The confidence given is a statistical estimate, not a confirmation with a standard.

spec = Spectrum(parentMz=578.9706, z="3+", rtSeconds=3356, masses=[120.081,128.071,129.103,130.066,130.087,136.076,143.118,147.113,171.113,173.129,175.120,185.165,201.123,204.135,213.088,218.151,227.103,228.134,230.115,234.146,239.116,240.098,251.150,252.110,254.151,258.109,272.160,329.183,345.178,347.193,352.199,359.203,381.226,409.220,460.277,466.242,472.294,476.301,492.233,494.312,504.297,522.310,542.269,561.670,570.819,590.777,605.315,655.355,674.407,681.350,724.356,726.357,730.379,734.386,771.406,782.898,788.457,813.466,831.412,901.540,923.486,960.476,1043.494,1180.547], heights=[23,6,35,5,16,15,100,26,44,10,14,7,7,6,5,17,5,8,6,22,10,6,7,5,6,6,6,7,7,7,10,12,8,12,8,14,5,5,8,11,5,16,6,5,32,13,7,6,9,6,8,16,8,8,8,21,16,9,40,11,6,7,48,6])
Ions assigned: a2+ (143.12), y9+ (1043.49), b2+ (171.11), y7+ (831.41), y1-H2O+ (129.10), y1+ (147.11), y2+ (234.15), y14++ (782.90), y1-NH3+ (130.09), y13++ (726.36), y10++ (590.78), internal-GTIH (409.22), internal-TIH (352.20), b7-H2O+ (674.41), y4+ (492.23), y5+ (605.32), y3-H2O+ (345.18), internal-IH (251.15), internal-LGT-H2O (254.15), internal-LGT (272.16), y10+ (1180.55), internal-PE (227.10), internal-PD (213.09)
Potential peptides:
* AVLGTIHPDPEIEESK (99%)
Calculated mass: 1733.8836 Da | Intensity explained: 55% | Backbone bonds with an ion: 9 of 15 | Measured neutral mass: 1733.890 Da | Stretches of unproven order: A1-V2, G4-I6, P8-D9, P10-E11
Another precursor seems to contribute: QEINTLLEAK, 2+, precursor 579.82. Ions: y2+ (218.15), b2+ (258.11), y3+ (347.19), y4+ (460.28), y7+ (788.46), y8+ (901.54)

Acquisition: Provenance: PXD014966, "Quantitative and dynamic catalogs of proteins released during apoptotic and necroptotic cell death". Derived from Homo sapiens. Recorded for this sample: time: 7 h; method: label-free. Proteolysis was carried out with trypsin. Fragmentation used: HCD.